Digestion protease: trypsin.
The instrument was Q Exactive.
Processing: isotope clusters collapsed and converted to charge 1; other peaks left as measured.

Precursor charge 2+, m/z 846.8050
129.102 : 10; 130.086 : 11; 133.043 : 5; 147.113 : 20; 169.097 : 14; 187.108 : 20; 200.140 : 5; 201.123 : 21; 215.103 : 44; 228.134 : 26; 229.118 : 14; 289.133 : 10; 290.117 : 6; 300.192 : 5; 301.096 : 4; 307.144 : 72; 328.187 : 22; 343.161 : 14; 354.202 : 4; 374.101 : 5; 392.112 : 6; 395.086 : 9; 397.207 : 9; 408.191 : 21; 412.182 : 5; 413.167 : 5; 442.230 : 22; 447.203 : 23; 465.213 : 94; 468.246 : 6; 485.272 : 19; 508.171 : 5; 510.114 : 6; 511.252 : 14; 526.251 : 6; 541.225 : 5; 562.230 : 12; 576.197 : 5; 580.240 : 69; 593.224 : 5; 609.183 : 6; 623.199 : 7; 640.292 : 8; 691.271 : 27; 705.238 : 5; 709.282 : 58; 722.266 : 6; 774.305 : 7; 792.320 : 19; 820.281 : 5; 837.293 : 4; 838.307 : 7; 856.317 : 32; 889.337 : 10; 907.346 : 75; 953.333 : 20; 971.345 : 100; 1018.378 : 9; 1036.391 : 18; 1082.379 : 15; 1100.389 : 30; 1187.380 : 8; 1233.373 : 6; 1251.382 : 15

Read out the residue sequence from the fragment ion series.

With a charge of 2+, the precursor at m/z 846.8050 amounts to 1691.595 Da as a neutral molecule.

y series (read from the C-terminus; start 19.018, water plus a proton):
y1 147.113: +128.095 = K
y2 307.144: +160.031 = C(+57.02)
y3 408.191: +101.047 = T
y4 465.213: +57.022 = G
y5 580.240: +115.027 = D
y6 709.282: +129.042 = E
y7 856.317: +147.035 = M(+15.99)
y8 971.345: +115.028 = D
y9 1100.389: +129.044 = E
y10 1251.382: +150.993 = C(+47.98)
What remains between the final y ion and the whole peptide (MH+)? 441.22 = unidentified residues

b series | from N-terminus | start H+ (1.007):
b2 215.103: +214.096 = a gap that could be D + V
b3 328.187: +113.084 = L/I
b4 442.230: +114.043 = N
b5 593.224: +150.994 = C(+47.98)
b6 722.266: +129.042 = E
b7 837.293: +115.027 = D

Together the steps give (214.096 Da)LNC[Trioxidation]EDM[Oxidation]EDGTC[Carbamidomethyl]K, with each open stretch written as its mass. Any L could be I.

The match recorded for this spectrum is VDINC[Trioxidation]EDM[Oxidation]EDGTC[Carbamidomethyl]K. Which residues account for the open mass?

The gap of 214.096 is VD, calculated 214.095.
Its calculated mass is 1691.596 Da, and the precursor gives 1691.595.

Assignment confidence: 90%
Matched peaks:
- 971.345: y8
- 465.213: y4
- 907.346: y8-CH4SO
- 307.144: y2
- 580.240: y5
- 709.282: y6
- 215.103: b2
- 856.317: y7
- 1100.389: y9
- 691.271: y6-H2O
- 228.134: IN internal
- 447.203: y4-H2O
- 442.230: b4
- 328.187: b3
- 408.191: y3
- 201.123: DI-CO internal
- 187.108: a2
- 147.113: y1
- 953.333: y8-H2O
- 792.320: y7-CH4SO
- 1036.391: y9-CH4SO
- 1251.382: y10
- 1082.379: y9-H2O
- 229.118: DI internal
- 343.161: DIN internal
- 562.230: y5-H2O
- 130.086: y1-NH3
- 129.102: y1-H2O
- 289.133: y2-H2O
- 395.086: NC[Trioxidation]E internal
- 1187.380: y10-CH4SO
- 290.117: y2-NH3
- 510.114: NC[Trioxidation]ED internal
- 722.266: b6
- 1233.373: y10-H2O
- 392.112: EDM[Oxidation] internal
- 133.043: Imm-C(cam)
- 200.140: IN-CO internal
- 593.224: b5
- 705.238: b6-NH3
- 374.101: EDM[Oxidation]-H2O internal
- 576.197: b5-NH3
- 508.171: INC[Trioxidation]E internal
- 300.192: a3
- 837.293: b7